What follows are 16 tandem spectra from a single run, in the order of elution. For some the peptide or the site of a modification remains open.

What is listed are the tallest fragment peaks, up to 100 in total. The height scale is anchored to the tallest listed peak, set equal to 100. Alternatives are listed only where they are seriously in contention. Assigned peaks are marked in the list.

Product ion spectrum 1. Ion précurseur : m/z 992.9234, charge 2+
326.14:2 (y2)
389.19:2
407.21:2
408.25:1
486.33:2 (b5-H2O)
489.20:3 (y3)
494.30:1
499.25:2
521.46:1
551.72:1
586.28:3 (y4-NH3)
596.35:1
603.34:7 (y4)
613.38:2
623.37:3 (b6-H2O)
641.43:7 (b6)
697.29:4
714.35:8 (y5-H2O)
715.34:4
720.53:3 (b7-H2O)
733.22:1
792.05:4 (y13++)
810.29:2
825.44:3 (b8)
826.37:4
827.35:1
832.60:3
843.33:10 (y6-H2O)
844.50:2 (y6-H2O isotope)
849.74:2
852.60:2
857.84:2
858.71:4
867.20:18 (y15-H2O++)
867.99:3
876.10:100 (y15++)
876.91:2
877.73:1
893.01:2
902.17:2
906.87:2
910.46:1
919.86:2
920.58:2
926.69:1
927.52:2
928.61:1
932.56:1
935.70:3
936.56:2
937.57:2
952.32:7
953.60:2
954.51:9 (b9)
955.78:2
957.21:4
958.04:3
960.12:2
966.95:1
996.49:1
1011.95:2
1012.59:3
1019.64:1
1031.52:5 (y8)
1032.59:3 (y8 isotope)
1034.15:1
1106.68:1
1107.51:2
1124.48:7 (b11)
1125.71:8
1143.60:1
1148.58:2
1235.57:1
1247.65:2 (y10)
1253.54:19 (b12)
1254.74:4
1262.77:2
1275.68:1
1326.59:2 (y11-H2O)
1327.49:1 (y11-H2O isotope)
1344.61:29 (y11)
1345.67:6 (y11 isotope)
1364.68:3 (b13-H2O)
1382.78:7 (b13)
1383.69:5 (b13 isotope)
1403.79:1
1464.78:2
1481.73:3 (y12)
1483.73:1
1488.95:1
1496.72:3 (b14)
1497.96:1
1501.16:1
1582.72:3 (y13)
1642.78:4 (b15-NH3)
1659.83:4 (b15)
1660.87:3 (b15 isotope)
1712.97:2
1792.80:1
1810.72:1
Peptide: FSPATHPSEGLEENYC[Trioxidation]R (probable)
Elemental formula: C83H121N23O32S | Calculated mass: 1983.8269 Da | Error: +2.7 ppm | Bonds covered: 12 of 16

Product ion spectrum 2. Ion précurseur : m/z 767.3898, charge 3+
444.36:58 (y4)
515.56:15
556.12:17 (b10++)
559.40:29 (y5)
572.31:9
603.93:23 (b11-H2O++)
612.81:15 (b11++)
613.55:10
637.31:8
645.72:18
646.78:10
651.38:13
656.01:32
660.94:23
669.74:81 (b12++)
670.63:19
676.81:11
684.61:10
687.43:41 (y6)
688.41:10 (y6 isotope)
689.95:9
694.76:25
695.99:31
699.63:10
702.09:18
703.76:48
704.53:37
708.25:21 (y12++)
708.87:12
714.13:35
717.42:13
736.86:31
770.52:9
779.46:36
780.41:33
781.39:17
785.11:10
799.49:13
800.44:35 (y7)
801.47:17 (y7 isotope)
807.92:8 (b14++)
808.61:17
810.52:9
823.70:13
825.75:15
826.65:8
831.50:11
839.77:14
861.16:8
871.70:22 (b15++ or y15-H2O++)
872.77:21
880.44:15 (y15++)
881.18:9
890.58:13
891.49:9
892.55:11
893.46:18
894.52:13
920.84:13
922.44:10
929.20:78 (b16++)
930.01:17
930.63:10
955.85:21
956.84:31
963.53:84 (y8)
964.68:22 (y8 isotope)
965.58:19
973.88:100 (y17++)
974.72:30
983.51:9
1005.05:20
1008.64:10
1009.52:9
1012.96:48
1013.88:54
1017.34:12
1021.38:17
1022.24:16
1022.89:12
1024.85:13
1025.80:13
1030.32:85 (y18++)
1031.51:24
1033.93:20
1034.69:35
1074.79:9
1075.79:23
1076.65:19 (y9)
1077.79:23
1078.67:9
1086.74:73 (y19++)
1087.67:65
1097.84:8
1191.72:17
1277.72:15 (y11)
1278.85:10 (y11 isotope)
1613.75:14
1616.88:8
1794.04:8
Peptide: KLISVDTEHSNIYLQN[Deamidated]GPDR (probable)
Elemental formula: C99H158N28O35 | Calculated mass: 2299.1444 Da | Error: +1.4 ppm | Bonds covered: 13 of 19

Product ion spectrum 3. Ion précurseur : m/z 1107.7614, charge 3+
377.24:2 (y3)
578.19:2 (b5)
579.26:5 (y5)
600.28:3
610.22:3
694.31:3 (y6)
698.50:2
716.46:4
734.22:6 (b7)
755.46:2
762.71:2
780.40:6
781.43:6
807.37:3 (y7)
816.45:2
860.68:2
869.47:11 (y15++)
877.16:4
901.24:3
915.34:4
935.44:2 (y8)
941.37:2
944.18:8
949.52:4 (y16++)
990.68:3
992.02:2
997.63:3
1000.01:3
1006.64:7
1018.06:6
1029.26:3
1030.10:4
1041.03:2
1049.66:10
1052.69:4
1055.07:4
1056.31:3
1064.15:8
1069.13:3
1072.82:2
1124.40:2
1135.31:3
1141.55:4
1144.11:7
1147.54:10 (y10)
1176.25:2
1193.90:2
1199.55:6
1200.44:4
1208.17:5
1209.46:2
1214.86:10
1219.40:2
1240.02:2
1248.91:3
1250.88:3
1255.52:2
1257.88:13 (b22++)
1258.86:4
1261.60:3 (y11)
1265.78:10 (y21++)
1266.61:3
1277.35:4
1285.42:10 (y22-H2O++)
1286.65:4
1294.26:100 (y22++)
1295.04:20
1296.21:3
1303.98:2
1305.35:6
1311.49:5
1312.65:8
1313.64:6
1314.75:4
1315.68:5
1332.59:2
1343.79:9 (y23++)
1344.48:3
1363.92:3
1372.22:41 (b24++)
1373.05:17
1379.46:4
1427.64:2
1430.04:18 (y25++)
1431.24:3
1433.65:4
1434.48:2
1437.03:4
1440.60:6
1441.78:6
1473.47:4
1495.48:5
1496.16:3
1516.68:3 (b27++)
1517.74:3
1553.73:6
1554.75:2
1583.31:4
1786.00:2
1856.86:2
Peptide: DTDMDGVGDQC[Carbamidomethyl]DN[Deamidated]C[Carbamidomethyl]PLEHNPDQLDSDSDR (uncertain); alternatively DTDMDGVGDQC[Carbamidomethyl]DNC[Carbamidomethyl]PLEHNPDQLDSDSDR as its M+1 isotope (outside chance); alternatively DTDMDGVGDQ[Deamidated]C[Carbamidomethyl]DNC[Carbamidomethyl]PLEHNPDQLDSDSDR (outside chance)

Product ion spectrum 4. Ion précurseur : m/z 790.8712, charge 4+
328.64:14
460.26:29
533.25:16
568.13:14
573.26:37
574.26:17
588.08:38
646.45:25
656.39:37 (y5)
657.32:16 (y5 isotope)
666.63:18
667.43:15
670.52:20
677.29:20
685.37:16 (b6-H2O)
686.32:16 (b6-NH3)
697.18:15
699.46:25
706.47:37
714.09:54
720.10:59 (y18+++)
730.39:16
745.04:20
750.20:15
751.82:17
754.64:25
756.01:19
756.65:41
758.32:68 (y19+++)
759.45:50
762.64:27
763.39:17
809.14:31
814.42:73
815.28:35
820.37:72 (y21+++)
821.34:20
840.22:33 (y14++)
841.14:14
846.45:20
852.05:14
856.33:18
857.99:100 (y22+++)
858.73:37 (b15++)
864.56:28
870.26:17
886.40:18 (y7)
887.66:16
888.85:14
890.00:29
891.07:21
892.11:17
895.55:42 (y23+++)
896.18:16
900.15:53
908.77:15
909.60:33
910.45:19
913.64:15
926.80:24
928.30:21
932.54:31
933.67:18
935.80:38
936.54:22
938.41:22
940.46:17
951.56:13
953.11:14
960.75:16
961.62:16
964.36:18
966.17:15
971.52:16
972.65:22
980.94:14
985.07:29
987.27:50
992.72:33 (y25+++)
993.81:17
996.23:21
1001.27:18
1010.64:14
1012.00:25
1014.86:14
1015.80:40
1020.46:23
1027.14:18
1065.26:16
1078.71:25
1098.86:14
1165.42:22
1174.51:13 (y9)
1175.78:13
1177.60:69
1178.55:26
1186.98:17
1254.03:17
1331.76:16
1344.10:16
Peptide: QGYQLIEGN[Deamidated]QVLHSFTAVC[Carbamidomethyl]QDDGTWHR (uncertain); alternatively QGYQLIEGNQVLHSFTAVC[Carbamidomethyl]Q[Deamidated]DDGTWHR (outside chance); alternatively QGYQLIEGNQ[Deamidated]VLHSFTAVC[Carbamidomethyl]QDDGTWHR (outside chance); alternatively Q[Deamidated]GYQLIEGNQVLHSFTAVC[Carbamidomethyl]QDDGTWHR (outside chance)
The site of the modification is ambiguous.

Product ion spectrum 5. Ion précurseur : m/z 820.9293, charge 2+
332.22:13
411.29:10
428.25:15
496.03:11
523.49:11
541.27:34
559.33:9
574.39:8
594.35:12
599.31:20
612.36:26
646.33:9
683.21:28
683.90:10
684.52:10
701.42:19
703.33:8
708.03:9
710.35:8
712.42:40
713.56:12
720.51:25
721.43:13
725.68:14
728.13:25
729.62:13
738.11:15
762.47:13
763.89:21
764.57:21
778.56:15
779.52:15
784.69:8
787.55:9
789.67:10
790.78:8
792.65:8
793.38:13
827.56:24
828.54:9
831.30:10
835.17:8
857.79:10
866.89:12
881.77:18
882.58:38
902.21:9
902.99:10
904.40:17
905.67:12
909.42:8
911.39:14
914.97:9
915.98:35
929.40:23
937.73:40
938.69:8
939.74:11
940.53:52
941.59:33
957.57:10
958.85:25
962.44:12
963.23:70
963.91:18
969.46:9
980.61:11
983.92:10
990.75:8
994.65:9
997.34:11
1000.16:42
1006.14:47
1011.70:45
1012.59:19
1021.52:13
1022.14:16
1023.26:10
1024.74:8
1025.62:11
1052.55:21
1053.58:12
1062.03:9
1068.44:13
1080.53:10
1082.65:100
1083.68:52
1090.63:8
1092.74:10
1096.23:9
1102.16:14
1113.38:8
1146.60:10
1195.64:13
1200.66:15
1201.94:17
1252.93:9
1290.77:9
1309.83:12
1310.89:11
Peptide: unidentified

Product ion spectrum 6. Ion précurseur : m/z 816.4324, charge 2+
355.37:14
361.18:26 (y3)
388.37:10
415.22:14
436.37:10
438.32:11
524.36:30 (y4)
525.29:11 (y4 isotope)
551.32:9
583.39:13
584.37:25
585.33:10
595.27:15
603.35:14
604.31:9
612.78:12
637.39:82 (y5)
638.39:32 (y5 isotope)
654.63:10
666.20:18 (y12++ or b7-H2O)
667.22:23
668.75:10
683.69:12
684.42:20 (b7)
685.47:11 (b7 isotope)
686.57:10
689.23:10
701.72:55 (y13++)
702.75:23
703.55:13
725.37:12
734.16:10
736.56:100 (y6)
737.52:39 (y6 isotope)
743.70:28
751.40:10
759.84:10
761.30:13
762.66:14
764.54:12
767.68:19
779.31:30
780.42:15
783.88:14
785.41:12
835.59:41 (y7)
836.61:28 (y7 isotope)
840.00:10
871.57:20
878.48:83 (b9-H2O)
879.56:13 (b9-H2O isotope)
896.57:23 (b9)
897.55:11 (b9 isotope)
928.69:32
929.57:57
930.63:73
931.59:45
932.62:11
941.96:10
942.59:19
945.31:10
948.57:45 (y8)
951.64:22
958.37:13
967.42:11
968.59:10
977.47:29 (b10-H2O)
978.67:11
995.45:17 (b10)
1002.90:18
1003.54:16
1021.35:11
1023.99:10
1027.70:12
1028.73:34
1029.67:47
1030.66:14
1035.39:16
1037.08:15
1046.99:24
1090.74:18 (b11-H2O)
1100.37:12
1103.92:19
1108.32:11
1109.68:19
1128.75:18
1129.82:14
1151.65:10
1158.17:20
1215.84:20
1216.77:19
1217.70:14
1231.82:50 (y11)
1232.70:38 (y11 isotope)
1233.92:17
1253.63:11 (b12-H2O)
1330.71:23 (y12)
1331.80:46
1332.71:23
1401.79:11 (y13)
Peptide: ETAVD[Dehydrated]GELVVLYDVK (favoured); alternatively ETAVDGE[Dehydrated]LVVLYDVK (outside chance)
The site of the modification is ambiguous.

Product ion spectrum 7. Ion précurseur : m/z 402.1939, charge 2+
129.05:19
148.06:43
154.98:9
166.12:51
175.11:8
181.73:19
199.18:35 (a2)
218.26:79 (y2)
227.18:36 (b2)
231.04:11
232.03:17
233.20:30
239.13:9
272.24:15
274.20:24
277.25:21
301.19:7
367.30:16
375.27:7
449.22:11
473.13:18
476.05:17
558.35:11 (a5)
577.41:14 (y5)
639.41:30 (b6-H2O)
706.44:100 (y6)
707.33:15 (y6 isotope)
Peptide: PETEEAK (secure)
Elemental formula: C33H54N8O15 | Calculated mass: 802.3709 Da | Error: +3.0 ppm | Bonds covered: 3 of 6 | Cleavage: one end was not made by the enzyme

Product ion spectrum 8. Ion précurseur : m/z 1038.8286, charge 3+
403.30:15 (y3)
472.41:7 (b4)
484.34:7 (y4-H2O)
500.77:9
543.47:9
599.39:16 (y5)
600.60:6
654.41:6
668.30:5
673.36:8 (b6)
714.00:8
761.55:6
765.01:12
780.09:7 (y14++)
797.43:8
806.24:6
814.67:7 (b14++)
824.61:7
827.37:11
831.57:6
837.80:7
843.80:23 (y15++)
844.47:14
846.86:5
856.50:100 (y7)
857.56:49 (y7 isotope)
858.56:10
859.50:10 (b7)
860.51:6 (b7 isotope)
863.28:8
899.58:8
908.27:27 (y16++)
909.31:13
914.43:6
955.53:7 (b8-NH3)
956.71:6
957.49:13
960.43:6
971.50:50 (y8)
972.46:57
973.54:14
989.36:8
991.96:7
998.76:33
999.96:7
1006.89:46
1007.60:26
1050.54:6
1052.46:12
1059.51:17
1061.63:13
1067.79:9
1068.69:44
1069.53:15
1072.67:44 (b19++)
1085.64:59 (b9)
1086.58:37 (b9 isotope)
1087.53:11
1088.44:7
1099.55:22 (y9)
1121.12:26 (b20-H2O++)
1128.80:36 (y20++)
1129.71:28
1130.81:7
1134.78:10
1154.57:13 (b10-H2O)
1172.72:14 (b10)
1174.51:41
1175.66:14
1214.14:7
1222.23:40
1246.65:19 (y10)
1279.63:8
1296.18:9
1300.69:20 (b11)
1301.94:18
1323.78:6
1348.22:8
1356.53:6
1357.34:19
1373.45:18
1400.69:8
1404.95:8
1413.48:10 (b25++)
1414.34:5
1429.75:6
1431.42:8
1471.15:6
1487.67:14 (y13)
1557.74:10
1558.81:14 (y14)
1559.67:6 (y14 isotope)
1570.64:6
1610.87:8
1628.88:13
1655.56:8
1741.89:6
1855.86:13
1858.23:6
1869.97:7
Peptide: LQETSNWLLSQQQAD[Dehydrated]GSFQDPC[Carbamidomethyl]PVLDR (favoured); alternatively LQETSNWLLSQQQADGS[Dehydrated]FQDPC[Carbamidomethyl]PVLDR (outside chance)
The site of the modification is ambiguous.

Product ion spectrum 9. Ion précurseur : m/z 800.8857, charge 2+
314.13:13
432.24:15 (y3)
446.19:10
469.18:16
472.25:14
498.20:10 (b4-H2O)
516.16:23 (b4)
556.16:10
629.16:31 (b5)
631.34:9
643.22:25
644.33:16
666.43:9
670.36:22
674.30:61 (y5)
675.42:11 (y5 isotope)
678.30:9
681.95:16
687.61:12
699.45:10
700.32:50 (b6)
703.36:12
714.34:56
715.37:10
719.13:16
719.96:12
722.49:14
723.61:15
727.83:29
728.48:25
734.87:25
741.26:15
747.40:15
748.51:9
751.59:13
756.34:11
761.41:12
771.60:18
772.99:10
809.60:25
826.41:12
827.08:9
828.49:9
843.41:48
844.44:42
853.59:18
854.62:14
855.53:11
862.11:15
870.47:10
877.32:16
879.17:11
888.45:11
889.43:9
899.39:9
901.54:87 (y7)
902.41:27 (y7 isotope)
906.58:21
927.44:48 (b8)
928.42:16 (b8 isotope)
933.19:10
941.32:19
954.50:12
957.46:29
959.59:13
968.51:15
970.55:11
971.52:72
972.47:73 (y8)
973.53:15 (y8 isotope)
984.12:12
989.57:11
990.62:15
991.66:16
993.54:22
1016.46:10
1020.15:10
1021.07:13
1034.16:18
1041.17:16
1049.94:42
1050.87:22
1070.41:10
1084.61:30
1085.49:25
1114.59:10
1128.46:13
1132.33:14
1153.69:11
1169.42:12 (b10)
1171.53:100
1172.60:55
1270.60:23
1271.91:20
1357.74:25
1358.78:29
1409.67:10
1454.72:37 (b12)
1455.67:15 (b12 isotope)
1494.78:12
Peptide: [Formyl]-QEDDLANINQWVK (probable)
Elemental formula: C69H105N19O25 | Calculated mass: 1599.7529 Da | Error: +2.5 ppm | Bonds covered: 6 of 12

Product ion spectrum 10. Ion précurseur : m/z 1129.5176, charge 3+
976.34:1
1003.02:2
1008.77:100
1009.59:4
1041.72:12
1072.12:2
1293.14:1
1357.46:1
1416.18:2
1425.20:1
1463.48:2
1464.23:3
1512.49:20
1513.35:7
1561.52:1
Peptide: TYVPPPFSQDLFTFHADMC[Carbamidomethyl]QSQNEELQR as its M+1 isotope (uncertain); alternatively TYVPPPFSQDLFTFHADMC[Carbamidomethyl]QSQN[Deamidated]EELQR (outside chance)

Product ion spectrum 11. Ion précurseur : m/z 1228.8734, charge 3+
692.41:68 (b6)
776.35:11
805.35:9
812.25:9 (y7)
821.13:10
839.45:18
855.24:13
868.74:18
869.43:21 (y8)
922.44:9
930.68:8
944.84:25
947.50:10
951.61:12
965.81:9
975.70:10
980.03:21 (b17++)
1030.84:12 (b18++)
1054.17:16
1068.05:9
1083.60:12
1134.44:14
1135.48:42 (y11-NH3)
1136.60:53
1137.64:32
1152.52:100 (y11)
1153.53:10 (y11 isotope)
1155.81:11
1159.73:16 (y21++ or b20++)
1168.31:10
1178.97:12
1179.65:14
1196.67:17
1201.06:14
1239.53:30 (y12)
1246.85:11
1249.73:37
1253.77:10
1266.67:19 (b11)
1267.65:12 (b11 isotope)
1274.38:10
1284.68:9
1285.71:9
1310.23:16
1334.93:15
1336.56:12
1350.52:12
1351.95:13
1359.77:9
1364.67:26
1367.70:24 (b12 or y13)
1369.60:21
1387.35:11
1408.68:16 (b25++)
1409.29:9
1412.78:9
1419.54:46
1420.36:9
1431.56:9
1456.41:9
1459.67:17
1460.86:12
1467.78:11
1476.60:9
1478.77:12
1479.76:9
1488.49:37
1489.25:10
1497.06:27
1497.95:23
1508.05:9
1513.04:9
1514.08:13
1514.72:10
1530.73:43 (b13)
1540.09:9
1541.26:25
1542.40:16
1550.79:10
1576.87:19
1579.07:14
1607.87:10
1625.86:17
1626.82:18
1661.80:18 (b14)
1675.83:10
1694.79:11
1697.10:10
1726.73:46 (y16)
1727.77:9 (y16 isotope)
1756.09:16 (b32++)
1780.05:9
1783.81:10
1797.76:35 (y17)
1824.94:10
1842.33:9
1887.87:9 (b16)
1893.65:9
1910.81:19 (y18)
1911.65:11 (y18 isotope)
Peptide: ADDKVYPGEQYTYMLLATEEQSPGEGDGNC[Trioxidation]VTR (favoured)

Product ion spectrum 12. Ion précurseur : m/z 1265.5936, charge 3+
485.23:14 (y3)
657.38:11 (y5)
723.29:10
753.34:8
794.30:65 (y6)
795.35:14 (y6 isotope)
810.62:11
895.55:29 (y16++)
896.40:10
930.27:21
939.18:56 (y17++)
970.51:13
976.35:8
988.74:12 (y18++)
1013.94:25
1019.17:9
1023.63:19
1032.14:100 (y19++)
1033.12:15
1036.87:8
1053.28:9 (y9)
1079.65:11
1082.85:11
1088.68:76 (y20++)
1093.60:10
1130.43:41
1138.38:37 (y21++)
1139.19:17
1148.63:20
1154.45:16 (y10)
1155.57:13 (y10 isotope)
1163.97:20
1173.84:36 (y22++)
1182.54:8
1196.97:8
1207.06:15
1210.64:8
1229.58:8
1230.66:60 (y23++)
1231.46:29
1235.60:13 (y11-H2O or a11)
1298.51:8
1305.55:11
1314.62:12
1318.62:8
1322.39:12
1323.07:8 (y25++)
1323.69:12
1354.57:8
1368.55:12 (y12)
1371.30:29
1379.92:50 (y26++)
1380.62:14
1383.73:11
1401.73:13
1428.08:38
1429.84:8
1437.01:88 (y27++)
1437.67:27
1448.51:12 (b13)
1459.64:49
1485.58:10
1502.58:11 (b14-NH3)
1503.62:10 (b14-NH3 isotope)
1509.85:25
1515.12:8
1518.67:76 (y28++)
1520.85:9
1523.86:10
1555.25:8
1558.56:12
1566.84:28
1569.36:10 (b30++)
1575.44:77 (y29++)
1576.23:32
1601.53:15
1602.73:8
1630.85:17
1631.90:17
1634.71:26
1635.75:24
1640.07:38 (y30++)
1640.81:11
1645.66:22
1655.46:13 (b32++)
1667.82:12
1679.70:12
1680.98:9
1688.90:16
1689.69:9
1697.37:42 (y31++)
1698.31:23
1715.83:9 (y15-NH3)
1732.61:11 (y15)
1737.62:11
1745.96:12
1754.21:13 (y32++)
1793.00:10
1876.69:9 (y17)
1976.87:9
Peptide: GMVLDENYNNLANAVISVSGINHDVTSGDHGDYFR as its M+1 isotope (favoured); alternatively GMVLDENYN[Deamidated]NLANAVISVSGINHDVTSGDHGDYFR (outside chance); alternatively GMVLDENYNN[Deamidated]LANAVISVSGINHDVTSGDHGDYFR (outside chance)

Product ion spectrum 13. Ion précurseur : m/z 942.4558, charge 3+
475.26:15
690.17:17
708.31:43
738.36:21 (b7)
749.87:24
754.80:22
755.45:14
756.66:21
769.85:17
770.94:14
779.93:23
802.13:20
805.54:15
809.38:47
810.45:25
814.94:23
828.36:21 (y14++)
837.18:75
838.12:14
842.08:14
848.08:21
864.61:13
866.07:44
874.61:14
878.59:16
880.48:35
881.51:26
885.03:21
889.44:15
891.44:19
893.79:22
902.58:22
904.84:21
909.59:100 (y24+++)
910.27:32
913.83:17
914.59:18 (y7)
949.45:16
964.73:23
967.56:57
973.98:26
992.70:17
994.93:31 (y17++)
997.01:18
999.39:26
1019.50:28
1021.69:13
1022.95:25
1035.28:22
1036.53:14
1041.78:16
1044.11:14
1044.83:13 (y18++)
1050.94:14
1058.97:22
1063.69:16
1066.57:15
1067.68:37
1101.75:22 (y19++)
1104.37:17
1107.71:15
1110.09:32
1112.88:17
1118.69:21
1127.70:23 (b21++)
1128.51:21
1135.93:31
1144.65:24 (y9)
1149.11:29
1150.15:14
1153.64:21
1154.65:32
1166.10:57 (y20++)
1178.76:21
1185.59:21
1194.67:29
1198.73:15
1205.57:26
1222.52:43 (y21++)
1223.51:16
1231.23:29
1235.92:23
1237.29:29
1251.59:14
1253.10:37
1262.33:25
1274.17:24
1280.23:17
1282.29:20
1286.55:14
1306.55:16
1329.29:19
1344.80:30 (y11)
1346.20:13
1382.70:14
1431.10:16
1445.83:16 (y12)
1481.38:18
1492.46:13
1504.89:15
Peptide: VPANLENVGFEVQ[Ammonia-loss]TAEDDLKTDFYK (favoured)

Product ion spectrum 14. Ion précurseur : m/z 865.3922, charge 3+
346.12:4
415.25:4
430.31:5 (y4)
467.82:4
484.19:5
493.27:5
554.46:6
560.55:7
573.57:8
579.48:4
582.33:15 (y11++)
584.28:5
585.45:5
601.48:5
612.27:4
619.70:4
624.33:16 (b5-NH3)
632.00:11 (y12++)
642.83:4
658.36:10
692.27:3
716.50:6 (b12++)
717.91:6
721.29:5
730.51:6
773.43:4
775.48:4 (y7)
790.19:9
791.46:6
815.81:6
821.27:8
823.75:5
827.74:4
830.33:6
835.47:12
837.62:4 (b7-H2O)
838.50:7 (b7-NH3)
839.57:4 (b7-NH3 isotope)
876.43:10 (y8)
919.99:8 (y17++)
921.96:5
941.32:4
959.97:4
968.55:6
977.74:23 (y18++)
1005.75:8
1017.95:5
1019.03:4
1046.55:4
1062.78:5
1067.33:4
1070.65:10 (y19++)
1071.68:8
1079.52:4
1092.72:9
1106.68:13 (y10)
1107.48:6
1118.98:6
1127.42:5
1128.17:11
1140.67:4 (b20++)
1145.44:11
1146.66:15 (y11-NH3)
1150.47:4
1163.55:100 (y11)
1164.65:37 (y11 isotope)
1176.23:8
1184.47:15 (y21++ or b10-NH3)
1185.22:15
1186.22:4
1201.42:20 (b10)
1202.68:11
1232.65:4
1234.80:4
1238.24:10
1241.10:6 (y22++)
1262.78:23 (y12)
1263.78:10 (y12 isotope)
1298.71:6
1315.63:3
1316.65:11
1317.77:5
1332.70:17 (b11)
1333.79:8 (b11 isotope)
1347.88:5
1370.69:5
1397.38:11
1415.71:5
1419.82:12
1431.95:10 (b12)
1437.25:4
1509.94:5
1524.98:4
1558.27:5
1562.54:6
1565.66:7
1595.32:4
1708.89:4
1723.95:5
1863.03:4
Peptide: LLNNWDVC[Carbamidomethyl]ADMVGT[Dehydrated]FTDTEDPAK (uncertain); alternatively LLNNWDVC[Carbamidomethyl]ADMVGTFT[Dehydrated]DTEDPAK (outside chance); alternatively LLNNWDVC[Carbamidomethyl]ADMVGTFTD[Dehydrated]TEDPAK (outside chance)
The site of the modification is ambiguous.

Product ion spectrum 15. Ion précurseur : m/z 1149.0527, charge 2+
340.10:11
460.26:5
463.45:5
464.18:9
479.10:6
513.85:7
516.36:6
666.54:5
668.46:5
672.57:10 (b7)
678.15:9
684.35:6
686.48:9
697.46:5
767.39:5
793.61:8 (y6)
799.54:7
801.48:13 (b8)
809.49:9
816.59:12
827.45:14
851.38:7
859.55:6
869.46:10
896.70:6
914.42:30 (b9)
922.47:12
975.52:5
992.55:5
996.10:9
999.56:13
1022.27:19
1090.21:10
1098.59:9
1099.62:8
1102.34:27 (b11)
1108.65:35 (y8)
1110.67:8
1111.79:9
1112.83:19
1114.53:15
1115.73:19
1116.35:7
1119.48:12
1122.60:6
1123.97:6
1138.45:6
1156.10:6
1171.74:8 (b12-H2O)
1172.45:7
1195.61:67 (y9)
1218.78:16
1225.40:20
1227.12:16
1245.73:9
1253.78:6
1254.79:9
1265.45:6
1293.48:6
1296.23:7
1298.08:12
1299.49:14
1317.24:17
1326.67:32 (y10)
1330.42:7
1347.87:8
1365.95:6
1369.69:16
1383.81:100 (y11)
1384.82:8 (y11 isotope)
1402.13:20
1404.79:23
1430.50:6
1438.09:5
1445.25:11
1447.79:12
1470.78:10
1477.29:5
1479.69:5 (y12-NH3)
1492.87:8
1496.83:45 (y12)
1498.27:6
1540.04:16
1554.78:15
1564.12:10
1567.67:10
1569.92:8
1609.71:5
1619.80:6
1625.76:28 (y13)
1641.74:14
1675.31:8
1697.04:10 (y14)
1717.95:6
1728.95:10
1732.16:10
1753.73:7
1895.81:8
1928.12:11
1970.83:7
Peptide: IVEGSDAEIGMSPW[Dioxidation]QVMLFR (outside chance); alternatively IVEGSDAEIGMSPWQVM[Dioxidation]LFR (outside chance)
The site of the modification is ambiguous.

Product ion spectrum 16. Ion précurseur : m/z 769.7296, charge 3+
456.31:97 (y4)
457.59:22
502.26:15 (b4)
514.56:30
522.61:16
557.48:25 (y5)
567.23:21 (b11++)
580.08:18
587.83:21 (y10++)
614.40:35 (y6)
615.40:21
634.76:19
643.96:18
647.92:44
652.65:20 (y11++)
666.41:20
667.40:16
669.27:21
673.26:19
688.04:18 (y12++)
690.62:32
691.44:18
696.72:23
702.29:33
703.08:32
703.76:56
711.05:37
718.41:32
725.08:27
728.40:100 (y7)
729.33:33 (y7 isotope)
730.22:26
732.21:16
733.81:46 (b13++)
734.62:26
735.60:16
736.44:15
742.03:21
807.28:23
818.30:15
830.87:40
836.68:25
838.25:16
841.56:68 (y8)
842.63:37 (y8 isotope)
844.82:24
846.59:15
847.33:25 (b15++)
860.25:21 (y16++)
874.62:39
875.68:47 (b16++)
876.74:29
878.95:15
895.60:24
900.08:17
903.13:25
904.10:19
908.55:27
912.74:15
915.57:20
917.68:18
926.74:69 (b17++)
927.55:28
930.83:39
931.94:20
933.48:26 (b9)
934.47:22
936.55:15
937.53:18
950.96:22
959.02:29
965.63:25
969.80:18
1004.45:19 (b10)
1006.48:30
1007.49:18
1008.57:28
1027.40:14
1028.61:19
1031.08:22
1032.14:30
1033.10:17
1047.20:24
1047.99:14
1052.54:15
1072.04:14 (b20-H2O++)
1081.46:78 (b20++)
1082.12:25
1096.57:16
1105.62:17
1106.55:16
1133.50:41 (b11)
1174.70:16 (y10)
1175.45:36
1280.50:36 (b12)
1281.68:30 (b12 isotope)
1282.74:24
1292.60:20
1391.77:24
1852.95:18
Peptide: VSWESSSGIAEFWINGTPLVK (secure)
Elemental formula: C107H159N25O32 | Calculated mass: 2306.1583 Da | Error: +3.8 ppm | Bonds covered: 12 of 20 | Cleavage: one end was not made by the enzyme

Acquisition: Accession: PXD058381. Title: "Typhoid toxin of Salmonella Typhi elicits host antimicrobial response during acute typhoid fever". The specimen is from Homo sapiens. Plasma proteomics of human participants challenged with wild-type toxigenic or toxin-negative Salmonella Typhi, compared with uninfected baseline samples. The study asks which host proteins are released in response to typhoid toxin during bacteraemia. Recorded for this sample: material: blood plasma, immunodepleted of 14 abundant proteins. enzyme=trypsin. The instrument in this experiment was LTQ Orbitrap Elite; ions were fragmented by CID. Fragment masses are of low resolution, good to about 0.5 m/z.